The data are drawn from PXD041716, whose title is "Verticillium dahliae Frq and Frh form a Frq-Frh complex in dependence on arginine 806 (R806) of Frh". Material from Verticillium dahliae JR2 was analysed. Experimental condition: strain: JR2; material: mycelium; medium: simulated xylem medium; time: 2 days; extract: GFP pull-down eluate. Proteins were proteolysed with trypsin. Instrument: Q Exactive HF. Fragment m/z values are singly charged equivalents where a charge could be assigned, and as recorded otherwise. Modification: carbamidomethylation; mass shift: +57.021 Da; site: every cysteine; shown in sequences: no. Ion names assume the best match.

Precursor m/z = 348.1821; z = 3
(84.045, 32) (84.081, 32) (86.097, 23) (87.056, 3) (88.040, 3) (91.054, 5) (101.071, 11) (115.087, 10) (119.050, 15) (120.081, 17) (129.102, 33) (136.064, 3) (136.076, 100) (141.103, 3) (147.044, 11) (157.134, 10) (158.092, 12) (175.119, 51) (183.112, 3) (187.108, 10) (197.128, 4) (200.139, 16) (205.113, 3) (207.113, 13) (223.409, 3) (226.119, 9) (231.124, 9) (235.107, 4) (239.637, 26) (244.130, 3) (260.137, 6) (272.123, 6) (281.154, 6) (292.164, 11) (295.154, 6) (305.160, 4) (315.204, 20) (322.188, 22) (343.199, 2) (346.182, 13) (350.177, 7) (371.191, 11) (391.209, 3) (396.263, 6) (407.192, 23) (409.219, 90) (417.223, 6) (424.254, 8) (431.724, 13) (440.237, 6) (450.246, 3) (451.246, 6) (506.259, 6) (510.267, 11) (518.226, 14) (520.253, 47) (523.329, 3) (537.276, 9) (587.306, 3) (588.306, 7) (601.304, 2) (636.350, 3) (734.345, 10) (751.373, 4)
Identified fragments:
y1 +R 175.119
y2 +F 322.188
y3 +S 409.219
y3(2+) 205.113
y4 +Q 537.276
y5 +V 636.350
y6 +D 751.373
y7(2+) +K 440.237
b2 +YK 292.164
b3 +D 407.192
b4 +V 506.259
y1-NH3 158.092
y2-NH3 305.160
y3-H2O 391.209
y4-NH3 520.253
y4-H2O(2+) 260.137
y6-NH3 734.345
y7-NH3(2+) 431.724
internal SF-CO 207.113
internal SF 235.107
internal KD 244.130
internal KDV 343.199
Imm-Q-NH3 84.045
Imm-K-NH3 84.081
Imm-D 88.040
Imm-Q 101.071
Imm-F 120.081
Imm-Y 136.076
Suggested sequence: YKDVQSFR - 99%
Monoisotopic mass: 1041.5243 Da
Matched intensity: 62%
Bond coverage: 7 of 7
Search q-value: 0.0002
Specificity: one end was not made by the enzyme
Order taken from the database: none